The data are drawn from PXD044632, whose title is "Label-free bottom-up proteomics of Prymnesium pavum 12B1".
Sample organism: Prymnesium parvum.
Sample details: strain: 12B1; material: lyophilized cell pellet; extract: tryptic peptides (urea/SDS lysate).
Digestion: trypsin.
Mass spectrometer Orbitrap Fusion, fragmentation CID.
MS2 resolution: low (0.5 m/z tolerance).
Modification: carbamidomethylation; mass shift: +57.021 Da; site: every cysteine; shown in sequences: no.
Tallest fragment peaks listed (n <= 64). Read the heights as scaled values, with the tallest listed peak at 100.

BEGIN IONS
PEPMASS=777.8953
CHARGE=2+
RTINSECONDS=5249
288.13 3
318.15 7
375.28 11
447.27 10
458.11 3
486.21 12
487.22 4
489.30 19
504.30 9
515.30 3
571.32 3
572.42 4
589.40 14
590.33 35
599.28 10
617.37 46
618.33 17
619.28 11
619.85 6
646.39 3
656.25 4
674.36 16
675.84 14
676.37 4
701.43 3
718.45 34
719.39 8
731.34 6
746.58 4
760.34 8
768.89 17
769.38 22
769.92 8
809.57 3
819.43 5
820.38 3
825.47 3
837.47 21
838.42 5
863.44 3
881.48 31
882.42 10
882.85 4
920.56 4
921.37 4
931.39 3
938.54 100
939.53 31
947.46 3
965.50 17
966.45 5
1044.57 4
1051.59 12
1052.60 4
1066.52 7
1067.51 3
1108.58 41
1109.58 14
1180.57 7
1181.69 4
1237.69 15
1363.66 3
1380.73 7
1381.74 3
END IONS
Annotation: {"288.13": "y2", "318.15": "b3", "375.28": "y3", "447.27": "b4", "486.21": "b5-H2O", "489.30": "y4", "504.30": "b5", "572.42": "y5-H2O", "589.40": "a6", "590.33": "y5", "599.28": "b6-H2O", "617.37": "b6", "618.33": "b6 M+1", "646.39": "a7", "674.36": "b7", "675.84": "y12 2+", "701.43": "y6-NH3", "718.45": "y6", "719.39": "y6 M+1", "768.89": "p-H2O 2+", "819.43": "b8-H2O", "820.38": "b8-H2O M+1", "837.47": "b8", "838.42": "b8 M+1", "863.44": "y7-H2O", "881.48": "y7", "882.42": "y7 M+1", "920.56": "y8-H2O", "938.54": "y8", "939.53": "y8 M+1", "947.46": "b9-H2O", "965.50": "b9", "966.45": "b9 M+1", "1051.59": "y9", "1052.60": "y9 M+1", "1066.52": "b10", "1067.51": "b10 M+1", "1108.58": "y10", "1109.58": "y10 M+1", "1180.57": "b11", "1181.69": "b11 M+1", "1237.69": "y11", "1363.66": "b13-NH3", "1380.73": "b13", "1381.74": "b13 M+1"}
Rank 1: GFIEGLGYQTNSLR
How sure: confident
PTMs: none
Molecular formula: C69H107N19O22
Calculated mass: 1553.7838 Da
Precursor mass error: -5.0 ppm
Share of listed intensity explained: 86%
Cleavages seen: 12 of 13
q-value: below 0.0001
Source protein: BRK domain-containing protein (AB1Y20_013409, A0AB34IFQ7)
Precursor neutral mass: 1553.776 Da
Order taken from the database: G1-F2